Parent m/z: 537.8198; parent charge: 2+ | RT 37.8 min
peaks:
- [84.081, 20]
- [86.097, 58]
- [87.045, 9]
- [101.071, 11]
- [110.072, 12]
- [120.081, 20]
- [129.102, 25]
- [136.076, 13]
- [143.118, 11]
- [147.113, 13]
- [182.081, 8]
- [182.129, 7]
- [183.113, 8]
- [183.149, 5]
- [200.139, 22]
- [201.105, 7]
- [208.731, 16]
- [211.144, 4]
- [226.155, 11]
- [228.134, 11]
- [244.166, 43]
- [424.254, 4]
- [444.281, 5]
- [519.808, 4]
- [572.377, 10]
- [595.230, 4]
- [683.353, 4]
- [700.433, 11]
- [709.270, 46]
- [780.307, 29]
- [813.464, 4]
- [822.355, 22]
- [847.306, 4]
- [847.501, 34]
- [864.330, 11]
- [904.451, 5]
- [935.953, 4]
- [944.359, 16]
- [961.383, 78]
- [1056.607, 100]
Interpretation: QVFQKSLPK [near certain]
Share of listed intensity explained: 41% | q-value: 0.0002 | Source protein: Phosphatidate phosphatase LPIN2 (LPIN2, Q92539) | Position in protein: 532-540 | Residues whose order the peaks leave open: Q1-V2, S6-L7
Fragment matches: 84.081 = imm. K-NH3 | 86.097 = imm. L/I | 101.071 = a1 | 120.081 = imm. F | 129.102 = y1-H2O | 147.113 = y1 | 200.139 = a2 | 226.155 = y2-H2O | 228.134 = b2 | 244.166 = y2 | 424.254 = y7^2 | 444.281 = y4 | 572.377 = y5 | 700.433 = y6 | 813.464 = b7-H2O | 847.501 = y7

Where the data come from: Organism: Homo sapiens. Protease digestion: not performed. Run on orbitrap.